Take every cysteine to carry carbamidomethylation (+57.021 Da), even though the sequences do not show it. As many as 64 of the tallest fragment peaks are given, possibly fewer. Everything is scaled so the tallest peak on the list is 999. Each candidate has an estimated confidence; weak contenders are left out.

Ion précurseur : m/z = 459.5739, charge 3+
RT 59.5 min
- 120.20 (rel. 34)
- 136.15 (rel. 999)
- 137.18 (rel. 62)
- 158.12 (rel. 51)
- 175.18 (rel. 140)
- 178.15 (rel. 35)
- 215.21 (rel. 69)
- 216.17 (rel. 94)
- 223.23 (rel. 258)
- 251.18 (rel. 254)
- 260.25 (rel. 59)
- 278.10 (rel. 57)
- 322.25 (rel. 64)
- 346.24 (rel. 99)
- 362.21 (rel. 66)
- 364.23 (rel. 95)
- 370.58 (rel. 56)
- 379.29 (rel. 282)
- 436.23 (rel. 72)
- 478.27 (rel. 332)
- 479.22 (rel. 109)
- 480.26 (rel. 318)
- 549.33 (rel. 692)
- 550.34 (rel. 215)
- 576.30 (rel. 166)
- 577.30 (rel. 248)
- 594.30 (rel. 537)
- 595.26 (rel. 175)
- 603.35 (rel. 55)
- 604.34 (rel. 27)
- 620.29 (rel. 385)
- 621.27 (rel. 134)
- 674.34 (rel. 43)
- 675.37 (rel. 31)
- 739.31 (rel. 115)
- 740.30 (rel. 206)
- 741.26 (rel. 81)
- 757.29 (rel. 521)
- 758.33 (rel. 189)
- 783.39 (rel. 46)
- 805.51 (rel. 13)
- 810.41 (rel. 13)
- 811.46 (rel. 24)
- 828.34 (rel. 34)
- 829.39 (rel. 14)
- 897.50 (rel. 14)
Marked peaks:
175.18 → y1 +R
322.25 → y2 +F
480.26 → y4 +TG
594.30 → y5 +N
757.29 → y6 +Y
828.34 → y7 +A
251.18 → b2 +HI
364.23 → b3 +L
478.27 → b4 +N
549.33 → b5 +A
783.39 → b7 +AY
897.50 → b8 +N
158.12 → y1-17
362.21 → y3-17
576.30 → y5-18
577.30 → y5-17
739.31 → y6-18
740.30 → y6-17
811.46 → y7-17
346.24 → b3-18
603.35 → b6-17
223.23 → a2
379.29 → y3 or y6^2
620.29 → y11^2 or b6
120.20 → F immonium
136.15 → Y immonium
479.22 → b4 isotope
550.34 → b5 isotope
595.26 → y5 isotope
604.34 → b6-17 isotope
741.26 → y6-17 isotope
758.33 → y6 isotope
829.39 → y7 isotope
Putative peptide: HILNAAYNTGFR
Chance of being right: 99%
Monoisotopic mass: 1375.6997 Da
Precursor mass error: +0.1 ppm
Matched intensity: 90%
Bonds covered: 9 of 11
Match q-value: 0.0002
From protein: Vitellogenin 5 precursor (vtg5, A0A8M1N6R0)
Measured neutral mass: 1375.700 Da

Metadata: The sample was prepared from Danio rerio. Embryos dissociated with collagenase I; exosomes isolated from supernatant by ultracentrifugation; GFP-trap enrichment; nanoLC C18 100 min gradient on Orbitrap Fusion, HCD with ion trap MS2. Recorded for this sample: material: extracellular vesicles. Protease used: trypsin. How were the spectra acquired? On LTQ Orbitrap, using HCD. Expect fragment mass errors of up to 0.5 m/z.